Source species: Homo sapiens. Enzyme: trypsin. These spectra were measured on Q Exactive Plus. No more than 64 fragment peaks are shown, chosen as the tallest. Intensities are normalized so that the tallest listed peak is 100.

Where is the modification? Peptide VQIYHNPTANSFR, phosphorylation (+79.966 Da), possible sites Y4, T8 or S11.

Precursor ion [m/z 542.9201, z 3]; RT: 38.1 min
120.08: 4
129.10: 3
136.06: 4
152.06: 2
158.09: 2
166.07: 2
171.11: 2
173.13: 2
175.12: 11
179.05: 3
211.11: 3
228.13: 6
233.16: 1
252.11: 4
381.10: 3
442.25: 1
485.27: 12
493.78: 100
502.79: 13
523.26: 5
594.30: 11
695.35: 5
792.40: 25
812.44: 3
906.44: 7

The ions y6 at 695.35, y7 at 792.40 and y8 at 906.44 fit Y4 and not T8. Putting the modification on Y4 matches y5 at 594.30, y7 at 792.40 and y8 at 906.44; putting it on S11 does not. The answer is Y4, corresponding to VQIY(+79.97)HNPTANSFR.

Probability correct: 99%
Annotation:
  792.40 y7
  175.12 y1
  594.30 y5
  906.44 y8
  228.13 b2
  695.35 y6
  523.26 y4
  120.08 imm. F
  211.11 b2-NH3
  158.09 y1-NH3